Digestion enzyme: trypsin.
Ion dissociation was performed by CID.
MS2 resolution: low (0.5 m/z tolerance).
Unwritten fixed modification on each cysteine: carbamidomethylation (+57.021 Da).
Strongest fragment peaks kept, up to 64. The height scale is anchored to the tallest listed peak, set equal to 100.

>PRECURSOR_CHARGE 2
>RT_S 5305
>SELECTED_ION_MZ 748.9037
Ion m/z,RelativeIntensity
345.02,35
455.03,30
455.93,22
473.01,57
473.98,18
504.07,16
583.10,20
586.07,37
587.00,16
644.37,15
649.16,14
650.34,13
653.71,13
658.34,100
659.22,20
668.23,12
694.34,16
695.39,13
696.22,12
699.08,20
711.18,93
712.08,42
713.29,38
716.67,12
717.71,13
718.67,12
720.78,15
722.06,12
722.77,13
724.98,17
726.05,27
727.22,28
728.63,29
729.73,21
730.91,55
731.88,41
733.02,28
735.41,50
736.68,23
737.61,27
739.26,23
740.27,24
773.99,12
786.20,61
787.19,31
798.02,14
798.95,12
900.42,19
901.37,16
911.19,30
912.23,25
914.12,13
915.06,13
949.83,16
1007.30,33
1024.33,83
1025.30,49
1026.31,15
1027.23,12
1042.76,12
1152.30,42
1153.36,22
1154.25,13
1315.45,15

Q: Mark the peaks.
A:
- 345.02: y_2
- 473.01: y_3
- 586.07: y_4
- 699.08: y_5
- 786.20: y_6
- 914.12: y_7
- 583.10: b_5
- 711.18: b_6
- 911.19: b_8
- 1024.33: b_9
- 1315.45: b_11
- 455.03: y_3-H2O
- 473.98: y_3 isotope
- 587.00: y_4 isotope
- 712.08: b_6 isotope
- 787.19: y_6 isotope
- 1025.30: b_9 isotope

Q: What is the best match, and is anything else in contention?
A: IINELQSLIQYY
Est. probability: 0.99